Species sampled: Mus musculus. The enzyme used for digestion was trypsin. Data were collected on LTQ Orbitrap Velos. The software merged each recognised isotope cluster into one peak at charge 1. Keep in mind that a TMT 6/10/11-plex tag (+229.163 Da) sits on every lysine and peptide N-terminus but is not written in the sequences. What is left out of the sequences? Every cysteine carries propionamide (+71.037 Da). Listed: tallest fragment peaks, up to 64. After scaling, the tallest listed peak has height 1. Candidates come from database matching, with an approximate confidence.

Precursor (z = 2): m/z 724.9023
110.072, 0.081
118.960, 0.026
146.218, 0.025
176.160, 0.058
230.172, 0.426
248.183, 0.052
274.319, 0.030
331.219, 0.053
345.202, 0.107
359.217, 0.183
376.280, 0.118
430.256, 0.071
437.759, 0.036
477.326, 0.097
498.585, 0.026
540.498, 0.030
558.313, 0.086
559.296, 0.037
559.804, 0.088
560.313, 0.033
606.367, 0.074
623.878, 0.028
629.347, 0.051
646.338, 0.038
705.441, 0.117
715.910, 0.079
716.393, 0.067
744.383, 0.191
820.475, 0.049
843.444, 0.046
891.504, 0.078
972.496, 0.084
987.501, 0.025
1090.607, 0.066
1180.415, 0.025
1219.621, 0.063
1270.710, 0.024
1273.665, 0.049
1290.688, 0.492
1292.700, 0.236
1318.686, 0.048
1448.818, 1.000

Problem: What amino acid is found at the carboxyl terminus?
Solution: K, that is, lysine.

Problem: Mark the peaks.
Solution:
230.172 → cleaved tag
331.219 → a1+
359.217 → b1+
376.280 → y1+
430.256 → b2+
477.326 → y2+
558.313 → b3+
606.367 → y3+
629.347 → b4+
705.441 → y4+
715.910 → prec-H2O++
716.393 → prec-NH3++
744.383 → b5+
820.475 → y5+
843.444 → b6+
891.504 → y6+
972.496 → b7+
1090.607 → y8+
1448.818 → prec+

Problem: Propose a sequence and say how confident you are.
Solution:
1. EAQADVETK, probability 0.99

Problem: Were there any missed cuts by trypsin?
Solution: There are none.